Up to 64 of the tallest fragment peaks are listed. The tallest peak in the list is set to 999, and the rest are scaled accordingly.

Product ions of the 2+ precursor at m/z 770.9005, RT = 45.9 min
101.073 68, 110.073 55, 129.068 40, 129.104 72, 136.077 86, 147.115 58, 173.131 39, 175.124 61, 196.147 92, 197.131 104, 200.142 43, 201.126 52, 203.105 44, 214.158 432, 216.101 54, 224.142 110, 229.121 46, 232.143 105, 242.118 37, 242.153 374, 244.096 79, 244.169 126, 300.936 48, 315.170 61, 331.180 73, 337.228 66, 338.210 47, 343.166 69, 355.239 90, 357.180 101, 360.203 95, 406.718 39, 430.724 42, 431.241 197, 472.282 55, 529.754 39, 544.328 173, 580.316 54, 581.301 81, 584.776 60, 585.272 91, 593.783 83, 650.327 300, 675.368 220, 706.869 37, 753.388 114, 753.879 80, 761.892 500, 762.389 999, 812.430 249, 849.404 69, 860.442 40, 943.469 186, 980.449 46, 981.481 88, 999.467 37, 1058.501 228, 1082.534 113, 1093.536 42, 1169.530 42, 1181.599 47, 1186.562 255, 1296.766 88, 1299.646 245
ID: QIIQDMHMLAQGR - 0.99
Modified residues: none
Mass error: +13.9 ppm
Backbone bonds with an ion: 12 of 12
Source protein: Aminopeptidase (KII88_07135, A0AB35G084)
Organism: Leuconostoc gelidum
Assignments:
101.073 68 = a1+, 110.073 55 = imm H, 129.068 40 = ?, 129.104 72 = ?, 136.077 86 = ?, 147.115 58 = ?, 173.131 39 = ?, 175.124 61 = y1+, 196.147 92 = ?, 197.131 104 = ?, 200.142 43 = ?, 201.126 52 = ?, 203.105 44 = ?, 214.158 432 = a2+, 216.101 54 = QD-CO internal, 224.142 110 = b2-H2O+, 229.121 46 = ?, 232.143 105 = y2+, 242.118 37 = ?, 242.153 374 = b2+, 244.096 79 = QD internal, 244.169 126 = ?, 300.936 48 = ?, 315.170 61 = ?, 331.180 73 = ?, 337.228 66 = b3-H2O+, 338.210 47 = b3-NH3+, 343.166 69 = ?, 355.239 90 = b3+, 357.180 101 = IQD internal, 360.203 95 = y3+, 406.718 39 = y7++, 430.724 42 = ?, 431.241 197 = y4+, 472.282 55 = ?, 529.754 39 = y9++, 544.328 173 = y5+, 580.316 54 = b5-H2O+, 581.301 81 = b5-NH3+, 584.776 60 = y10-H2O++, 585.272 91 = y10-NH3++, 593.783 83 = y10++, 650.327 300 = y11++, 675.368 220 = y6+, 706.869 37 = y12++, 753.388 114 = ?, 753.879 80 = ?, 761.892 500 = p-H2O++, 762.389 999 = p-NH3++, 812.430 249 = y7+, 849.404 69 = b7-NH3+, 860.442 40 = ?, 943.469 186 = y8+, 980.449 46 = b8-NH3+, 981.481 88 = ?, 999.467 37 = ?, 1058.501 228 = y9+, 1082.534 113 = ?, 1093.536 42 = b9-NH3+, 1169.530 42 = y10-NH3+, 1181.599 47 = b10+, 1186.562 255 = y10+, 1296.766 88 = ?, 1299.646 245 = y11+

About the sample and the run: Recorded for this sample: material: bacterial cells; medium: meat simulation medium; time: exponential growth phase. Digestion: trypsin. MS instrument: Q Exactive HF-X | fragmentation: HCD.